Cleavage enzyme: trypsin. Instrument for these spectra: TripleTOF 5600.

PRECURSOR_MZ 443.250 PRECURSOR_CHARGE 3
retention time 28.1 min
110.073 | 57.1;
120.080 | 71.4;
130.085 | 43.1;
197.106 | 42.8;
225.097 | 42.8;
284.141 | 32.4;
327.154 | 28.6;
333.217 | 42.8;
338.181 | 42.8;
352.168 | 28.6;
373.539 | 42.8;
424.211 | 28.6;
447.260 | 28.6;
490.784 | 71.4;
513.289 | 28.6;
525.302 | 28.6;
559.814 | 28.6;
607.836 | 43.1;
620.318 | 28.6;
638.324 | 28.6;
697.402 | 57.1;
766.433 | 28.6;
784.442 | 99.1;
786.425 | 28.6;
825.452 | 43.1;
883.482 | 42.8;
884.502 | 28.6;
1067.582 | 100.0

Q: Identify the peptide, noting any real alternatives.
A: {"IFSPVSHLNSVK": 0.99}

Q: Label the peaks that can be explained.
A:
H immonium: 110.073
F immonium: 120.080
y1-NH3: 130.085
y3: 333.217
y4: 447.260
y9^2+: 490.784
y10-H2O^2+: 525.302
y11^2+: 607.836
y6: 697.402
y7-H2O: 766.433
y7: 784.442
y10: 1067.582

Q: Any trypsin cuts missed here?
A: Missed sites: 0.

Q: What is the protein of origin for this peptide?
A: Oligopeptidase A (prlC, P27298, Escherichia coli), residues 66 to 77.